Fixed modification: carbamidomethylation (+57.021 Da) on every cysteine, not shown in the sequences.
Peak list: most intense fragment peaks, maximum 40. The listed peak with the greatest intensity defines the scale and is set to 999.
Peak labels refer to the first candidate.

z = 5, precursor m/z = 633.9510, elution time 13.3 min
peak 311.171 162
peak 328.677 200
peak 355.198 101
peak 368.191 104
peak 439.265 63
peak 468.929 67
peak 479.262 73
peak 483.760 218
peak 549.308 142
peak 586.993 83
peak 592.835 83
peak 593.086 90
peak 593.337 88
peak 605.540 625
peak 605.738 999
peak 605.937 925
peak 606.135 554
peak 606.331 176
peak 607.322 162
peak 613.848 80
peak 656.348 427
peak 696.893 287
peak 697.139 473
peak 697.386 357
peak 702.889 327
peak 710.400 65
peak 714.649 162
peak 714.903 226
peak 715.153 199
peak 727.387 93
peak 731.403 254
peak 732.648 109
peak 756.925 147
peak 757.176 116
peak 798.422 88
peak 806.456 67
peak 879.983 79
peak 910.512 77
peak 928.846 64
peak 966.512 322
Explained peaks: 605.74 is y33^5 iso1, 605.94 is y33^5 iso2, 605.54 is y33^5, 606.14 is y33^5 iso3, 656.35 is y7, 702.89 is y16^2, 966.51 is y11, 731.40 is y24^3, 483.76 is y11^2, 328.68 is y7^2, 311.17 is b4, 368.19 is int PAAQ, 355.20 is int PEK, 727.39 is y8, 593.34 is int PAAQPK, 798.42 is y9, 586.99 is y19^3, 879.98 is y19^2, 479.26 is b6, 806.46 is y26^3, 468.93 is y16^3, 928.85 is y30^3, 439.27 is int PAAAK
Rank 1: AAPAAPAAQPKPPAPAPEKPAAAKPAAAPAQAGGR
Estimated probability: 90%
Mods: none
Theoretical neutral mass: 3164.7207 Da
Precursor error: -0.7 ppm
Explained intensity: 67%
Backbone bonds with an ion: 12 of 34
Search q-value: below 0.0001
Source protein: Acetyltransferase component of pyruvate dehydrogenase complex (pdhC, Q1D8Y6)
Observed mass: 3164.719 Da
Stretches of unproven order: P3-A4, A7-Q9, P10-K11, P12-A16, P17-K19, P20-K24, P25-A26, P29-R35

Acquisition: The sample material stems from Myxococcus xanthus. Experimental condition: material: cells; treatment: biotin 100 µM and cephalexin 35 µg/ml; time: 4 h; medium: 1% CTT liquid medium; extract: streptavidin enrichment of biotinylated proteins, on-bead tryptic digest. enzyme=trypsin. Peptides were fragmented with HCD and the spectra were recorded on Orbitrap Exploris 480.